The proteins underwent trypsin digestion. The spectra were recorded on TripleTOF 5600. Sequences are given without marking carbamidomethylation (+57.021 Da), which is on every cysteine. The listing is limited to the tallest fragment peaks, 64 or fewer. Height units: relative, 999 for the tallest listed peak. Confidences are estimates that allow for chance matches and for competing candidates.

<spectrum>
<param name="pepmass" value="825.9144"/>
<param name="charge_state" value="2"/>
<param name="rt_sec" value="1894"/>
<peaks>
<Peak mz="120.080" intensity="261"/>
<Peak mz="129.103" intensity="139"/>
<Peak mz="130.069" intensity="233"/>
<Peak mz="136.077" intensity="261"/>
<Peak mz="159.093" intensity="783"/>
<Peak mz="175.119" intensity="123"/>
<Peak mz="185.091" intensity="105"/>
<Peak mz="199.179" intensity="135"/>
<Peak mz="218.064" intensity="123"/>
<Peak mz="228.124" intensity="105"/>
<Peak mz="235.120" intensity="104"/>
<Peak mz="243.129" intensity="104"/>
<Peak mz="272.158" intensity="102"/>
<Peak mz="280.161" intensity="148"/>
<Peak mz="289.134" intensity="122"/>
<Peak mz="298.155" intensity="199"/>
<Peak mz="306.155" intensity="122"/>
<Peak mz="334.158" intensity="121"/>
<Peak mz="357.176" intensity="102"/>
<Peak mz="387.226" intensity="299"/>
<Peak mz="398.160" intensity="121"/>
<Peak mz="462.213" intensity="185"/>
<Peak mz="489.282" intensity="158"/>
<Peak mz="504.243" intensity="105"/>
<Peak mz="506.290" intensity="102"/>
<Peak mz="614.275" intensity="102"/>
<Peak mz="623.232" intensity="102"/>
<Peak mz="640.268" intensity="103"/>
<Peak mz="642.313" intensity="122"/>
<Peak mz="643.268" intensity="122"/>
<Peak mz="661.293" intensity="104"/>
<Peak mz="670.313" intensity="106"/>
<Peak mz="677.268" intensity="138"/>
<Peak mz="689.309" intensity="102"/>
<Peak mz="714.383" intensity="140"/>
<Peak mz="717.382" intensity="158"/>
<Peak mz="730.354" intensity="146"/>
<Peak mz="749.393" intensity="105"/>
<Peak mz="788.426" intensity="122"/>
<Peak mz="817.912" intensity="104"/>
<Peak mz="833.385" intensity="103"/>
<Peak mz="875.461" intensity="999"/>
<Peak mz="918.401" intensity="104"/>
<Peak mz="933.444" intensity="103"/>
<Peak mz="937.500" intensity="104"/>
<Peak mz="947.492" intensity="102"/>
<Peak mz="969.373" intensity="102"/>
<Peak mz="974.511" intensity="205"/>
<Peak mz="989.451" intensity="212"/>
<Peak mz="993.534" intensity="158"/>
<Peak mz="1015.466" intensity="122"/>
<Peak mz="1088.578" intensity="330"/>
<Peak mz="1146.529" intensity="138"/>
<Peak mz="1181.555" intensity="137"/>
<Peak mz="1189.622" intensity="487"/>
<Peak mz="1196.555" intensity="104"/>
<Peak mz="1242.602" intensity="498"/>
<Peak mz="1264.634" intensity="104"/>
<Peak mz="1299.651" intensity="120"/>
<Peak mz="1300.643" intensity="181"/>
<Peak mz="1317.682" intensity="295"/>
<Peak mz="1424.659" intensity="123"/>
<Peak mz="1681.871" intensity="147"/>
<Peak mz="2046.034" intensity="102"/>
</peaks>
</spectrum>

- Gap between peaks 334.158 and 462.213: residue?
  For a gap of 128.055, the match is glutamine (Q), with residue mass 128.059.

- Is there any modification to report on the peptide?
  No modification to report.

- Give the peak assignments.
  175.119 is y1 | 489.282 is y5 | 717.382 is y7 | 788.426 is y8 | 875.461 is y9 | 974.511 is y10 | 1088.578 is y11 | 1189.622 is y12 | 1317.682 is y13 | 334.158 is b2 | 462.213 is b3 | 1299.651 is y13-H2O | 1300.643 is y13-NH3 | 306.155 is a2 | 357.176 is internal EVAG | 120.080 is immonium F | 159.093 is immonium W

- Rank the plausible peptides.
  WFQTNVSAEVAGSVR
Match probability: 0.99